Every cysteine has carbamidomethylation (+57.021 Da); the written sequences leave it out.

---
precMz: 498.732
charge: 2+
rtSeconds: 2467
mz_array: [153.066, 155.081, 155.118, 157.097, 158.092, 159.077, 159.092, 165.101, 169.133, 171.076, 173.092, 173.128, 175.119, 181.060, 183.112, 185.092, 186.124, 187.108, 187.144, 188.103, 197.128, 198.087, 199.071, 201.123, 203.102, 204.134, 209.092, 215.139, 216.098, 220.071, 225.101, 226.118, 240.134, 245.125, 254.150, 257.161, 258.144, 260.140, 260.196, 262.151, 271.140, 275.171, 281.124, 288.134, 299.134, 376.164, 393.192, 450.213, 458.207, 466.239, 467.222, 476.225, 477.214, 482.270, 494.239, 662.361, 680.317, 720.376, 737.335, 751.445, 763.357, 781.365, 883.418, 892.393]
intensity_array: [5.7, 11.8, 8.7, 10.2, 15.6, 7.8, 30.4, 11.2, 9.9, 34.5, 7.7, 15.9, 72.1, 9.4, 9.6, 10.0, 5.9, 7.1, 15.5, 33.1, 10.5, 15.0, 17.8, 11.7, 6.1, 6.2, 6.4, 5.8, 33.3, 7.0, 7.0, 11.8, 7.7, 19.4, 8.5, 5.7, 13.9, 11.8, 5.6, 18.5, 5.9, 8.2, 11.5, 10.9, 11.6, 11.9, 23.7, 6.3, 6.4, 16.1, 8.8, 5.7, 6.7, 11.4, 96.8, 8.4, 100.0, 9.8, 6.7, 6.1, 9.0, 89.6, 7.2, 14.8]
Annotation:
ion	m/z
y1-NH3	158.092
imm W	159.092
y1	175.119
int(TT-H2O)	185.092
a2	188.103
b2-H2O	198.087
b2-NH3	199.071
int(TT)	203.102
b2	216.098
y2-NH3	245.125
int(TW-CO)	260.140
y2	262.151
int(TW)	288.134
b3-H2O	299.134
y3-NH3	376.164
y3	393.192
y4-H2O	476.225
y4-NH3	477.214
y4	494.239
y5	680.317
y6-H2O	763.357
y6	781.365
ID: NTTWTMSR - firm
Formula: C41H65N13O14S
Monoisotopic mass: 995.4495 Da
Share of listed intensity explained: 61%
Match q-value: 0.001

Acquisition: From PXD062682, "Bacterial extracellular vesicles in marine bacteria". Conditions of this sample: organism: marine metagenome; setting: surface seawater, about 6 m depth, South Pacific Ocean. The protease here was trypsin. Instrument: Q Exactive HF, HCD.